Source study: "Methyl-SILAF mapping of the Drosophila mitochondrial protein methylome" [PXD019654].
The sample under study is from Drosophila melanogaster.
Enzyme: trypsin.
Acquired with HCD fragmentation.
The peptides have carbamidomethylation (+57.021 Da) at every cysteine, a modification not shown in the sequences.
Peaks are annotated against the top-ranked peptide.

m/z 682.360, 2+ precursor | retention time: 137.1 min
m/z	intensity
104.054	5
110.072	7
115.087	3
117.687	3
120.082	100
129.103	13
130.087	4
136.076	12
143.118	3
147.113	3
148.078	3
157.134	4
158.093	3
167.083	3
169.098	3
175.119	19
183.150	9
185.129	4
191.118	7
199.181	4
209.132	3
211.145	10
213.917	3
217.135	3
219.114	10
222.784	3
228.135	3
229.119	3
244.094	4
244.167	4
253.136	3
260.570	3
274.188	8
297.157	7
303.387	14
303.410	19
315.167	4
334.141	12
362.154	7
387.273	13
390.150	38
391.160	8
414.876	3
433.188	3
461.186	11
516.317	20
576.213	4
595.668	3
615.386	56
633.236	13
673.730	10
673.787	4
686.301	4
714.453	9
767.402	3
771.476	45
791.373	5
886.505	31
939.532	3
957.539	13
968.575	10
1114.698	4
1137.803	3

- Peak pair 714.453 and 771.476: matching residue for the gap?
  It works out to 57.023, which fits glycine (G) (residue mass 57.021).

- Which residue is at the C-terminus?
  It is arginine (R).

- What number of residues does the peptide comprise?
  Its length is 12 residues.

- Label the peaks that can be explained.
  175.119: y1 +R
274.188: y2 +V
387.273: y3 +L
516.317: y4 +E
615.386: y5 +V
714.453: y6 +V
771.476: y7 +G
158.093: y1-NH3
939.532: y9-NH3
390.150: b3-H2O
461.186: b4-H2O
576.213: b5-NH3
633.236: b6-NH3
191.118: int(FA-CO)
219.114: int(FA)
229.119: int(VE)
104.054: Imm-M
120.082: Imm-F

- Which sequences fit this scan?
  EMFANGVVELVR
P(correct): 99%